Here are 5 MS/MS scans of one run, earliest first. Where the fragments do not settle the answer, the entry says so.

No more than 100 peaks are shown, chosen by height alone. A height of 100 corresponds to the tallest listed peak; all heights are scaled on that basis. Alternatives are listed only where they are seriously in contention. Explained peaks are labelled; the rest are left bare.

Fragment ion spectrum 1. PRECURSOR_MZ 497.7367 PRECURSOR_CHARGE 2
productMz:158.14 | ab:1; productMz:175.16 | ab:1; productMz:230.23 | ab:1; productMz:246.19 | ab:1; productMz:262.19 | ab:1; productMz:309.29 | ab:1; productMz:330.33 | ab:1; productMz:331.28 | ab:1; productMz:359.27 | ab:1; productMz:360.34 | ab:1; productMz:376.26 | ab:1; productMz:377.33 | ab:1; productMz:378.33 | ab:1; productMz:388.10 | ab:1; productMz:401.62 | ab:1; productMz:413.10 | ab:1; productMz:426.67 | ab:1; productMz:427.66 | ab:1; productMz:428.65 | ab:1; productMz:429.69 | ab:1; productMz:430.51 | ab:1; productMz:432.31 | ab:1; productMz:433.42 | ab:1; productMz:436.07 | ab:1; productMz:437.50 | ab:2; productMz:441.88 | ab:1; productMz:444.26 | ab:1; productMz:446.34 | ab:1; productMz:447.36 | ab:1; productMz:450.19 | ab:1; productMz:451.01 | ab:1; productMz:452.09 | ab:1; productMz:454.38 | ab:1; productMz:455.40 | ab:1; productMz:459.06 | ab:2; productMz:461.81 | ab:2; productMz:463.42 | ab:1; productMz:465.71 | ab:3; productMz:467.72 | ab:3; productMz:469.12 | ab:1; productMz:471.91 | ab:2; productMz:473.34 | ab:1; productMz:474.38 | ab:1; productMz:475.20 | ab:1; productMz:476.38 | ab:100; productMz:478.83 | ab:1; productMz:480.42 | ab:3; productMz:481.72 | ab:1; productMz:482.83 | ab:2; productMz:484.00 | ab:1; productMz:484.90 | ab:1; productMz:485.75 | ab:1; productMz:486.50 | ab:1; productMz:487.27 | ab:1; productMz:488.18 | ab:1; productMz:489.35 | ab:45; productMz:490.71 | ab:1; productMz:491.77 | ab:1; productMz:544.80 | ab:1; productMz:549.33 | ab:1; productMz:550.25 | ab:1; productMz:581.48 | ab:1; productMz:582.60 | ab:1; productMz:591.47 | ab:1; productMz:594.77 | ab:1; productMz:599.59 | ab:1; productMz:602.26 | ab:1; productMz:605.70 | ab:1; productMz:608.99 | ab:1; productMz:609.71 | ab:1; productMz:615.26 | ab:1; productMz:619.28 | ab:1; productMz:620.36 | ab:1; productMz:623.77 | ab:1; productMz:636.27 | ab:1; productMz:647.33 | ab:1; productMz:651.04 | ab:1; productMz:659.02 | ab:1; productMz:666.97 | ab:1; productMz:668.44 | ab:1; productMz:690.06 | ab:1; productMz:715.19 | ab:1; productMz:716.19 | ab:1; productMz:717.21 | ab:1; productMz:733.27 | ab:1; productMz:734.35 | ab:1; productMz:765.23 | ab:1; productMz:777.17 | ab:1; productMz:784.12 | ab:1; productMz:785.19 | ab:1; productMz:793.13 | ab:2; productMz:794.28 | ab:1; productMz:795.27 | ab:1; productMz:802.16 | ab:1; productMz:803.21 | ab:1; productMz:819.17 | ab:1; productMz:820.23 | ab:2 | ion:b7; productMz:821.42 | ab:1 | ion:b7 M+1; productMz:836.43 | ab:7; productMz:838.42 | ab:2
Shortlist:
1. [Acetyl]-M[Oxidation]ADFLPSR [confident, 98%]
Elemental formula: C43H67N11O14S
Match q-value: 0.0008
Protein: Guanine nucleotide-binding protein subunit alpha-13 (GNA13, Q14344)
Position in protein: 1-8

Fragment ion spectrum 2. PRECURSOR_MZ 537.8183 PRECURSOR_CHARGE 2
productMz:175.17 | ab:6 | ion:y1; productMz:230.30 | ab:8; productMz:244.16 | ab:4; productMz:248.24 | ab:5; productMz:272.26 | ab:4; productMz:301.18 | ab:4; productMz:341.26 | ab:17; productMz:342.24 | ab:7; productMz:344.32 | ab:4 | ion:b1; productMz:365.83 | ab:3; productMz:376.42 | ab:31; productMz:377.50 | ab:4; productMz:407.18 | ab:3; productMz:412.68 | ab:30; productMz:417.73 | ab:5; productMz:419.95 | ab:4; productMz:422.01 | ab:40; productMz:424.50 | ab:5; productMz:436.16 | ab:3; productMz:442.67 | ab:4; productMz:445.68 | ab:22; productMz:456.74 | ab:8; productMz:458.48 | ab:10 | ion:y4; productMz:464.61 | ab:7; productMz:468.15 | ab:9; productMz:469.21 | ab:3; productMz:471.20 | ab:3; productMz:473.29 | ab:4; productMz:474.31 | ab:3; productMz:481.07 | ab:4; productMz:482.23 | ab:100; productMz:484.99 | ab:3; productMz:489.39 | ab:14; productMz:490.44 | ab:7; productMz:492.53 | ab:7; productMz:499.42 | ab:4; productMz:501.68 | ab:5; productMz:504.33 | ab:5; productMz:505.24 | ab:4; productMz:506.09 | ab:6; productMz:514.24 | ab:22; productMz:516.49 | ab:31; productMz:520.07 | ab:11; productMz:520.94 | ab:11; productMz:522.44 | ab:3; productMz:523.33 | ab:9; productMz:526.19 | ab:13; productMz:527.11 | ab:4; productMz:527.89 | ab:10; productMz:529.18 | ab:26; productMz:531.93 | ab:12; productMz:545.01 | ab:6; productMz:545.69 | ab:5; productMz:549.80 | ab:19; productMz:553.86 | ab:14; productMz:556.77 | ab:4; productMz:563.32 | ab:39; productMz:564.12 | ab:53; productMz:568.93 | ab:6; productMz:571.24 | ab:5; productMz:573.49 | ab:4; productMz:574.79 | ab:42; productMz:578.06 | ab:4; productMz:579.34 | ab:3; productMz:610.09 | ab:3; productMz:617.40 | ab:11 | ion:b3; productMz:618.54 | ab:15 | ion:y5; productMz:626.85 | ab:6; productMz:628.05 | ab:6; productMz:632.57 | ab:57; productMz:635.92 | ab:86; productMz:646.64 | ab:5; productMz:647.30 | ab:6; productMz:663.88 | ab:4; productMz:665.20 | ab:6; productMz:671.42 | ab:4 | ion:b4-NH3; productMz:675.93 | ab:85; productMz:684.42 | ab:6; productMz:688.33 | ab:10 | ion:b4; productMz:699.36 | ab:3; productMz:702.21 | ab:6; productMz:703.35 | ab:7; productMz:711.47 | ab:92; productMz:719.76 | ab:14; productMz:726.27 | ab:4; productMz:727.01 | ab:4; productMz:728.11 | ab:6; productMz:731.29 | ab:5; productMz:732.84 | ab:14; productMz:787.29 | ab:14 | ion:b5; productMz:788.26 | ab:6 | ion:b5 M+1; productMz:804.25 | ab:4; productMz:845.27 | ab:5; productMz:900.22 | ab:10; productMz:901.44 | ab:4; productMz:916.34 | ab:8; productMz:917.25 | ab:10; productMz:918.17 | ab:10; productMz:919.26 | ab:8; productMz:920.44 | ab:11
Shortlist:
1. [TMT6plex]-NIC[Carbamidomethyl]AVLR [fairly confident, 90%]
Elemental formula: C43[13C]4H84N13[15N]O12S
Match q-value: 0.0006
Protein: Unhealthy ribosome biogenesis protein 2 homolog (URB2, Q14146)
Position in protein: 118-124

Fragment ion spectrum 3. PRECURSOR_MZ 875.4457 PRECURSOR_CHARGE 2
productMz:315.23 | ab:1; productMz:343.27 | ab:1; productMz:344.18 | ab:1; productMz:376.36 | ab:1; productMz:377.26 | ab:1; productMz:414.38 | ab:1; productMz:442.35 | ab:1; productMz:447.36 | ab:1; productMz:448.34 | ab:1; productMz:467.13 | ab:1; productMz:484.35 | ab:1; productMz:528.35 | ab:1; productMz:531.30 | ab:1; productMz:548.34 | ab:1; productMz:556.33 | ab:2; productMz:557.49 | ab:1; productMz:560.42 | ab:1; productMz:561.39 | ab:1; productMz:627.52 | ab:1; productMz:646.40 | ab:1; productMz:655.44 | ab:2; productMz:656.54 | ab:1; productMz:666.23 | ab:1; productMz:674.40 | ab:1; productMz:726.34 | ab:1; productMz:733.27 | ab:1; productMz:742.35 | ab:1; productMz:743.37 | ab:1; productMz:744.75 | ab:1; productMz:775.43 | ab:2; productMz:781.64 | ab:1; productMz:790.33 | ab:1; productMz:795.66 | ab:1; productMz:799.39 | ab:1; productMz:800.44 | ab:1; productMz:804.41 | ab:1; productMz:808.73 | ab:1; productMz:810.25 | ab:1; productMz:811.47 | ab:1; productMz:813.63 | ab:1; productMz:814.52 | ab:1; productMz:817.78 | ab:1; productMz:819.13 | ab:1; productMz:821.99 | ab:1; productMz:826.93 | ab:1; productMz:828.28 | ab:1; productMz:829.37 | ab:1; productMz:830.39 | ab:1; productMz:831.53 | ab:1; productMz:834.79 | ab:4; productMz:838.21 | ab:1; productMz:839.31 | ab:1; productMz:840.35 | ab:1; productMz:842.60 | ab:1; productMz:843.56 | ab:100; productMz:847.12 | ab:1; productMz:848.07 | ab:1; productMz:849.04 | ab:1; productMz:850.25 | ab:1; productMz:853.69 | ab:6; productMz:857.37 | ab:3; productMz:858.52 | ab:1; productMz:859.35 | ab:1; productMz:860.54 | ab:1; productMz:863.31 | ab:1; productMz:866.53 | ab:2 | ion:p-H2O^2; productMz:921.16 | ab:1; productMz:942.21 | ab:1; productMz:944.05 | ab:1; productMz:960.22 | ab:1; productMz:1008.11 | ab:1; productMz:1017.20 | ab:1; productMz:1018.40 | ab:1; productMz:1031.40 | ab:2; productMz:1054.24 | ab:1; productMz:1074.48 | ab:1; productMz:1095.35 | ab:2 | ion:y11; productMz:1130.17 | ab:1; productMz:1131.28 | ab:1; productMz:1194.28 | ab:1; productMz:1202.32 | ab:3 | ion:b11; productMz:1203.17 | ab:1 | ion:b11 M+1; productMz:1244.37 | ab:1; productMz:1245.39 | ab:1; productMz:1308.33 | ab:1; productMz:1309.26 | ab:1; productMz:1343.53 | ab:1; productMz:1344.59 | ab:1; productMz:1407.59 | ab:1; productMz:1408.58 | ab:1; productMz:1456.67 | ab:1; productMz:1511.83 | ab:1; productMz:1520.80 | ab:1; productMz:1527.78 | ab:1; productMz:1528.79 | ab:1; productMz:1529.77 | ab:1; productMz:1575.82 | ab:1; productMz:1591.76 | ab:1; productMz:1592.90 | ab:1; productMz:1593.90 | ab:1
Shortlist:
1. [TMT6plex]-LVNVSSMGGGAPM[Oxidation]ER [leaning, 70%]
2. [TMT6plex]-LVNVSSM[Oxidation]GGGAPMER [doubtful, 15%]
The fragments leave the site open.
Protein: 17-beta-hydroxysteroid dehydrogenase type 2 (HSD17B2, P37059)
Position in protein: 214-228

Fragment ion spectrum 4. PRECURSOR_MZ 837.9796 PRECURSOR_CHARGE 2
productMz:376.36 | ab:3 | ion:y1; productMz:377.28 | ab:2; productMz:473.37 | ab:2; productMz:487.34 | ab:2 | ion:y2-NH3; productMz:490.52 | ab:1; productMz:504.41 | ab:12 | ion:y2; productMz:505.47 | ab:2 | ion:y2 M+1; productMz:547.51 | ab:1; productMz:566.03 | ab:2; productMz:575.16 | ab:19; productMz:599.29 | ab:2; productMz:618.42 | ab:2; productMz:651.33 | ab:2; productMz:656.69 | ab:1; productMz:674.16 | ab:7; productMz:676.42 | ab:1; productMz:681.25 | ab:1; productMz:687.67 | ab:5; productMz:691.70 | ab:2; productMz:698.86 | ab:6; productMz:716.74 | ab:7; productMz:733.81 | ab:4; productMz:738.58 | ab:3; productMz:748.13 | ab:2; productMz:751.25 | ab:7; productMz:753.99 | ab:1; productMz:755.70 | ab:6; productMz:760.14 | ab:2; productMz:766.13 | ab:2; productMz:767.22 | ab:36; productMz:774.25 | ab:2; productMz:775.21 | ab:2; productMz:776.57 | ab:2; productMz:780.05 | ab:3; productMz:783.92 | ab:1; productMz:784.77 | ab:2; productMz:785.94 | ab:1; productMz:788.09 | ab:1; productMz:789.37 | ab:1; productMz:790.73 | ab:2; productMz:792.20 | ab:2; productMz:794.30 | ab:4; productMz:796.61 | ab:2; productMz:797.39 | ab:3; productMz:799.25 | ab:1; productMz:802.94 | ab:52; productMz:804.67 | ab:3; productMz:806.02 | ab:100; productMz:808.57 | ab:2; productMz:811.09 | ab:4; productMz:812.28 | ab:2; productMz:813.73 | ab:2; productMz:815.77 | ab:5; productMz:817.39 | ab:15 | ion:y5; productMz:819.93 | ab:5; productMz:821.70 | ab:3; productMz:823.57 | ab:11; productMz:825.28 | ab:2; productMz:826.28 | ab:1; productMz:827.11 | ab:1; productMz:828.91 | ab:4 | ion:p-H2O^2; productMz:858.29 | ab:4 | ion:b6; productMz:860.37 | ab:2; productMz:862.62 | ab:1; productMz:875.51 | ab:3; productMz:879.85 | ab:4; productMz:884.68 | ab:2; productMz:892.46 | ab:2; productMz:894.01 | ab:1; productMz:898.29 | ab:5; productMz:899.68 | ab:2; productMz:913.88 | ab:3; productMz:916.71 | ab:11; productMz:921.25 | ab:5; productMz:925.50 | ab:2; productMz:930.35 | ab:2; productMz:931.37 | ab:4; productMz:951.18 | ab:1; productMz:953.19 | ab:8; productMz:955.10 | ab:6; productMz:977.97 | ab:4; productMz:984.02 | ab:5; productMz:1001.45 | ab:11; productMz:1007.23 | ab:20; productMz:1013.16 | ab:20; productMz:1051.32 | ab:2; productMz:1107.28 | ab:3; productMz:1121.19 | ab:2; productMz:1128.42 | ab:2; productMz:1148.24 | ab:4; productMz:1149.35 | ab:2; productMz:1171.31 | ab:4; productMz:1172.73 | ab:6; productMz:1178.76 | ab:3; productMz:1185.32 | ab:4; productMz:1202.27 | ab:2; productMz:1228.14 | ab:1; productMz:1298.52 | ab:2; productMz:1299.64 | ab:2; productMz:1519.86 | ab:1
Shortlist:
1. [TMT6plex]-M[Oxidation]IGPTIPTDQK[TMT6plex] [fairly confident, 90%]
Elemental formula: C68[13C]8H129N15[15N]2O22S
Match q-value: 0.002
Protein: Mitochondrial nucleoid-associated protein 1 (MTNAP1, Q9BSJ5)
Position in protein: 30-40

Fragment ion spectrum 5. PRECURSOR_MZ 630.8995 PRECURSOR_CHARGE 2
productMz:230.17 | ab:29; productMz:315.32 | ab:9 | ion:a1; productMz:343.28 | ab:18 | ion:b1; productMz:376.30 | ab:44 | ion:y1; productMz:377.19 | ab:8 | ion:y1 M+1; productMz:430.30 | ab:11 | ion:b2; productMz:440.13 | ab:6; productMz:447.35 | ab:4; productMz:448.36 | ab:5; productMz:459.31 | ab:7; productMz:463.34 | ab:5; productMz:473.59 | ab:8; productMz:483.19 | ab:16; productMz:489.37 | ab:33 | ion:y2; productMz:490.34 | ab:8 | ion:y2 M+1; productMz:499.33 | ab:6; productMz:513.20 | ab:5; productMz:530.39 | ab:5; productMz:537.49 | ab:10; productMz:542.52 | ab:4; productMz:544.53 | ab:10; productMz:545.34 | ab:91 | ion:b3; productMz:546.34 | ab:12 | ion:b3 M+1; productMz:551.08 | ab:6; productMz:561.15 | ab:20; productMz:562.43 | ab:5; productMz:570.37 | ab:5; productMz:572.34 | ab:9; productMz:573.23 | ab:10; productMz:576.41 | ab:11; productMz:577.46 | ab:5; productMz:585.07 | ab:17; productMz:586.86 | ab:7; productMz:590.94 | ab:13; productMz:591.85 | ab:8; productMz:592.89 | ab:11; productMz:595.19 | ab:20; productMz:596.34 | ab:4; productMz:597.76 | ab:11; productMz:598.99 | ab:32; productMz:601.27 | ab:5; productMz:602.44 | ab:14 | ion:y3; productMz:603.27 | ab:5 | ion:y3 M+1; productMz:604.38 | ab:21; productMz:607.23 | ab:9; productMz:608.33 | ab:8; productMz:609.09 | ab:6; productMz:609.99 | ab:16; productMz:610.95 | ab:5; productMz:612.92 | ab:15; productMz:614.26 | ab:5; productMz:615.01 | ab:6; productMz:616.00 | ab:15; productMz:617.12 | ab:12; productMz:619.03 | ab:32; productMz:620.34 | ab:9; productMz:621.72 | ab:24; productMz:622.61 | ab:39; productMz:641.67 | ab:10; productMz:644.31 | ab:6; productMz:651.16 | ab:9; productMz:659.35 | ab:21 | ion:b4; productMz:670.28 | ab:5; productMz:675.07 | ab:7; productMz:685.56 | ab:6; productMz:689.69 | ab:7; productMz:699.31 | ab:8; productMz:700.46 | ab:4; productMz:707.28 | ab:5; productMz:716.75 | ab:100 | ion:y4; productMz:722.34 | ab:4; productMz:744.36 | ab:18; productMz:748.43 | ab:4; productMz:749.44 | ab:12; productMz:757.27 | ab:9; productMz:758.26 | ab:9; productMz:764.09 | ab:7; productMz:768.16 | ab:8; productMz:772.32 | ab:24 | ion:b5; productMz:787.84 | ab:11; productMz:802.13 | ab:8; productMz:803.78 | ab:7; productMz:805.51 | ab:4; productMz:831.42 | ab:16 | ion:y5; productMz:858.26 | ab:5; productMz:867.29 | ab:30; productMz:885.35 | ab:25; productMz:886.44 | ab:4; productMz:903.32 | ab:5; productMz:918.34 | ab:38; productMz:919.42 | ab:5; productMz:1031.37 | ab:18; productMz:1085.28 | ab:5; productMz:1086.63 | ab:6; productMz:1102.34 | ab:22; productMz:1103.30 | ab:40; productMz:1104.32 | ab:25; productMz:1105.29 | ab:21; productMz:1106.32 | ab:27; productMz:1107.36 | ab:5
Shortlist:
1. [TMT6plex]-LSDNILK[TMT6plex] [confident, 99%]
Elemental formula: C51[13C]8H103N11[15N]2O16
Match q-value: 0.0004
Protein: Nesprin-2 (SYNE2, Q8WXH0)
Position in protein: 949-955

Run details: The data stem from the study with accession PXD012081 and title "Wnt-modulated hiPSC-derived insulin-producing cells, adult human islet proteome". The sample was obtained from Homo sapiens. The sample: run type: fraction series; material: hiPSC-derived pancreatic endocrine cells and adult pancreatic islets (mixed in TMT pool); extract: basic pH reversed-phase peptide fraction. Proteolytic enzyme: trypsin. Peptides were fragmented with CID and the spectra were recorded on Orbitrap Fusion. The fragment scans are low resolution (about ±0.5 m/z).